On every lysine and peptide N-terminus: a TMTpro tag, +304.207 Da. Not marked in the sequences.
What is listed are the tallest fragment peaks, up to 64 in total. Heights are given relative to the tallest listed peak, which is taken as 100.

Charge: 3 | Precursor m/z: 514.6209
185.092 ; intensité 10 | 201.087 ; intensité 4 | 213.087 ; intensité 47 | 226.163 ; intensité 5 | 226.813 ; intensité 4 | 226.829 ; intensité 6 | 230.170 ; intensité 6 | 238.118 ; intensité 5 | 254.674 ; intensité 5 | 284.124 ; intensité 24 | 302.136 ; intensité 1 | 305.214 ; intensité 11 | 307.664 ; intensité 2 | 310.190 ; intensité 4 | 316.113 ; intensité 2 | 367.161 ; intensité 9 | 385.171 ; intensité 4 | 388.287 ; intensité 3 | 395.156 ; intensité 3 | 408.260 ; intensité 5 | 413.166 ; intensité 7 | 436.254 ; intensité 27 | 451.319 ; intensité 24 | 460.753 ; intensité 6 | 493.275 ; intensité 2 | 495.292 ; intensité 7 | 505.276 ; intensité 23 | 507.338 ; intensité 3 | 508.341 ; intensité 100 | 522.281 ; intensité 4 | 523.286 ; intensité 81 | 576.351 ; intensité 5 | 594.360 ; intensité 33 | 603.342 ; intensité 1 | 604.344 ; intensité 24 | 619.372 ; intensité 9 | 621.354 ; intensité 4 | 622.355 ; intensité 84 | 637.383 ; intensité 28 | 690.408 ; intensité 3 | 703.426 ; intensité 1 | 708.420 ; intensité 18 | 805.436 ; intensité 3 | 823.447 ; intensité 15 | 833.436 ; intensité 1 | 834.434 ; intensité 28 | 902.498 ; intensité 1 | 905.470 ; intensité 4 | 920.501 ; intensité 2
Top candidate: MSVPDAEGK (99%)
Mods: only the fixed ones
Theoretical neutral mass: 1540.8416 Da
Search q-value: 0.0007
Taxon: Bdellovibrio bacteriovorus
Ions assigned: 451.319: y1, 226.163: y1^2, 508.341: y2, 254.674: y2^2, 637.383: y3, 708.420: y4, 823.447: y5, 920.501: y6, 460.753: y6^2, 436.254: b1, 523.286: b2, 622.355: b3, 834.434: b5, 905.470: b6, 619.372: y3-H2O, 310.190: y3-H2O^2, 690.408: y4-H2O, 805.436: y5-H2O, 902.498: y6-H2O, 505.276: b2-H2O, 604.344: b3-H2O, 408.260: a1, 495.292: a2, 594.360: a3, 185.092: PD-CO internal, 201.087: AE internal, 213.087: PD internal, 284.124: PDA internal, 316.113: DAE internal, 413.166: PDAE internal, 305.214: cleaved tag

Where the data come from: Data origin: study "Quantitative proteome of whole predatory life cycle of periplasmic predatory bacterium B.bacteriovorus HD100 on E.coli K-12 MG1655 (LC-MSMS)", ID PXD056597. Origin (species): Bdellovibrio bacteriovorus HD100. Sample details: strain: HD100 and K-12 MG1655; material: cell pellet; genotype: wild type; medium: Ca/HEPES buffer. Enzymatic digestion was performed using trypsin. Tandem mass spectra were obtained on Orbitrap Fusion Lumos.